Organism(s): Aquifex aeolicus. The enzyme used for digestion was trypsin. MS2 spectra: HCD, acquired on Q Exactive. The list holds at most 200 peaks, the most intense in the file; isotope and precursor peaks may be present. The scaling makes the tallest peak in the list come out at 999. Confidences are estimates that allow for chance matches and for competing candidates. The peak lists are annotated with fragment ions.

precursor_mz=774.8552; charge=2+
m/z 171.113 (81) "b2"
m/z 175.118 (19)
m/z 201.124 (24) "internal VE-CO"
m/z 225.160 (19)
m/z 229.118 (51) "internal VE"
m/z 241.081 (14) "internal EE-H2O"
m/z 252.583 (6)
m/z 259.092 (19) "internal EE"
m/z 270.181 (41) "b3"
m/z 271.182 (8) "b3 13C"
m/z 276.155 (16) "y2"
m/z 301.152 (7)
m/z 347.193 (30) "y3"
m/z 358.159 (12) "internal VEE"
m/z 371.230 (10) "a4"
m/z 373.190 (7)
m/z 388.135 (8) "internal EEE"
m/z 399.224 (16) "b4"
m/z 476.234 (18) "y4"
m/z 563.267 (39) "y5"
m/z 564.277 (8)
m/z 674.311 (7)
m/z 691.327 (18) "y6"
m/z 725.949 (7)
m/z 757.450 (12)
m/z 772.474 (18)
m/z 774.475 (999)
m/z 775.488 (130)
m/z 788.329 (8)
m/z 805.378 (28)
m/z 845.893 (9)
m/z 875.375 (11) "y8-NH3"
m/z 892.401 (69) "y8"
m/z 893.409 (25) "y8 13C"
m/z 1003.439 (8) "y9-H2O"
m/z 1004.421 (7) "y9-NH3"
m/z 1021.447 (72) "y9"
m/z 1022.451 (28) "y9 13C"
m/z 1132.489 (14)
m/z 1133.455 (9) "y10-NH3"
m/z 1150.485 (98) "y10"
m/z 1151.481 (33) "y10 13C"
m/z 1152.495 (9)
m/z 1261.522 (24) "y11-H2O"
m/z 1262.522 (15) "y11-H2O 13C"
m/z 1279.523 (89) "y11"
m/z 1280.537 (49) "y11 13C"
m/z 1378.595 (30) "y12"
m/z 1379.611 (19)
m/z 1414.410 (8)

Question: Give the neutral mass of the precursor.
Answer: It is 1547.696 Da, since (m/z − 1.00728) × 2 gives that value.

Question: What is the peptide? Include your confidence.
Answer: GIVEEESNQSEAEK
Chance of being right: 0.99

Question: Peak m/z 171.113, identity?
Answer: m/z 171.113 is assigned as b2, that is, the first 2 residues (GI), charge 1+.

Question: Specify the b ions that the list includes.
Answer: b2, b3 and b4.

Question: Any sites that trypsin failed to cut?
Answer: It has none.

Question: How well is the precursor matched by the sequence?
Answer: The calculated value is m/z 774.8548, and the resulting error is +0.5 ppm.